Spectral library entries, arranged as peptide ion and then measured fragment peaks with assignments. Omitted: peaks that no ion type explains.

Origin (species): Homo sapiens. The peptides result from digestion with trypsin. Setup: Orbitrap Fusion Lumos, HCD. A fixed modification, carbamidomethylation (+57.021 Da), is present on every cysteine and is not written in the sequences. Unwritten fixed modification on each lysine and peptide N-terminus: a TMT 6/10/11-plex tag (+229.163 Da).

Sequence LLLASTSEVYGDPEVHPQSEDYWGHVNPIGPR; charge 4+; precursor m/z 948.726
- (110.071, 62) <H immonium>
- (136.075, 50) <Y immonium>
- (159.091, 12) <W immonium>
- (199.071, 13) <int SE-H2O>
- (217.082, 20) <int SE>
- (226.119, 12) <int PQ>
- (227.102, 32) <int PE>
- (230.169, 24) <tag ion>
- (326.171, 20) <int PEV>
- (329.191, 16) <y3>
- (343.255, 36) <b1>
- (456.340, 42) <b2>
- (463.229, 30) <int PEVH>
- (539.331, 50) <y5>
- (569.423, 81) <b3>
- (640.460, 100) <b4>
- (653.373, 68) <y6>
- (709.484, 20) <b5-H2O>
- (727.491, 42) <b5>
- (752.442, 58) <y7>
- (772.038, 24) <y20(3+)>
- (810.526, 38) <b6-H2O>
- (828.535, 35) <b6>
- (889.496, 26) <y8>
- (897.560, 36) <b7-H2O>
- (915.565, 28) <b7>
- (926.442, 73) <y16(2+)>
- (946.524, 60) <y9>
- (985.964, 24) <y17-H2O(2+)>
- (994.964, 17) <y17(2+)>
- (1026.602, 28) <b8-H2O>
- (1044.609, 100) <b8>
- (1132.592, 31) <y10>
- (1143.676, 45) <b9>
- (1157.555, 58) <y20(2+)>
- (1158.053, 98) <y20(2+) isotope>
- (1243.590, 20) <y22(2+)>
- (1295.653, 36) <y11>
- (1478.791, 39) <b12>
- (1851.878, 13) <y16>
Assignment confidence: 99%

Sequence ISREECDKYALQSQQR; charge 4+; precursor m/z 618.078
- (136.076, 29) <Y immonium>
- (175.119, 41) <y1>
- (230.170, 100) <tag ion>
- (286.151, 12) <y2-NH3>
- (293.698, 11) <b3(2+)>
- (422.741, 13) <b5(2+)>
- (518.270, 25) <y4>
- (521.329, 47) <int KY>
- (547.291, 17) <b9(3+)>
- (560.270, 64) <b7(2+)>
- (570.969, 32) <b10(3+)>
- (608.663, 24) <b11(3+)>
- (613.579, 11) <prec-H2O(4+)>
- (613.824, 19) <prec-NH3(4+)>
- (614.073, 13) <prec-NH3(4+) isotope>
- (646.328, 32) <y5>
- (651.349, 32) <b12(3+)>
- (675.889, 48) <y9(2+)>
- (698.404, 12) <b4-NH3>
- (723.042, 14) <b14(3+)>
- (730.383, 20) <b8-NH3(2+)>
- (759.408, 32) <y6>
- (765.727, 13) <b15(3+)>
- (766.061, 32) <b15(3+) isotope>
- (811.913, 10) <b9-NH3(2+)>
- (813.418, 21) <y11(2+)>
- (827.445, 10) <b5-NH3>
- (830.448, 25) <y7>
- (847.434, 11) <b10-NH3(2+)>
- (855.951, 11) <b10(2+)>
- (877.943, 10) <y12(2+)>
- (912.489, 11) <b11(2+)>
- (942.461, 15) <y13(2+)>
- (993.509, 20) <y8>
Assignment confidence: 99%

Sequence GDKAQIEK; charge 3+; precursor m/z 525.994
- (230.170, 100) <tag ion>
- (376.277, 36) <y1>
- (380.244, 11) <b3(2+)>
- (402.220, 37) <b2>
- (415.761, 11) <b4(2+)>
- (479.792, 30) <b5(2+)>
- (505.322, 24) <y2>
- (520.320, 12) <prec-NH3(3+)>
- (536.334, 11) <b6(2+)>
- (587.885, 33) <y6(2+)>
- (600.857, 20) <b7(2+)>
- (618.405, 18) <y3>
- (645.394, 7) <y7(2+)>
- (746.463, 12) <y4>
- (817.502, 7) <y5>
- (958.578, 8) <b5>
Assignment confidence: 99%

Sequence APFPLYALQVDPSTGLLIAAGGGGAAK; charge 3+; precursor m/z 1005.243
- (120.081, 7) <F immonium>
- (136.075, 28) <Y immonium>
- (185.129, 5) <int AL>
- (211.145, 6) <int PL>
- (227.175, 5) <int LL>
- (230.170, 36) <tag ion>
- (242.150, 9) <int LQ>
- (301.207, 20) <b1>
- (313.188, 7) <int ALQ>
- (343.163, 17) <int QVD>
- (376.276, 51) <y1>
- (447.314, 43) <y2>
- (456.247, 16) <int LQVD>
- (518.349, 17) <y3>
- (545.329, 49) <b3>
- (569.330, 18) <int PSTGLL>
- (575.373, 30) <y4>
- (632.394, 27) <y5>
- (689.413, 45) <y6>
- (727.472, 8) <a5>
- (746.437, 100) <y7>
- (755.466, 53) <b5>
- (817.474, 61) <y8>
- (888.512, 62) <y9>
- (918.528, 39) <b6>
- (989.568, 52) <b7>
- (1001.594, 31) <y10>
- (1102.649, 38) <b8>
- (1114.680, 15) <y11>
- (1230.704, 25) <b9>
- (1231.717, 27) <b9 isotope>
- (1329.773, 25) <b10>
- (1330.778, 34) <b10 isotope>
- (1444.802, 48) <b11>
- (1445.807, 73) <b11 isotope>
Assignment confidence: 99%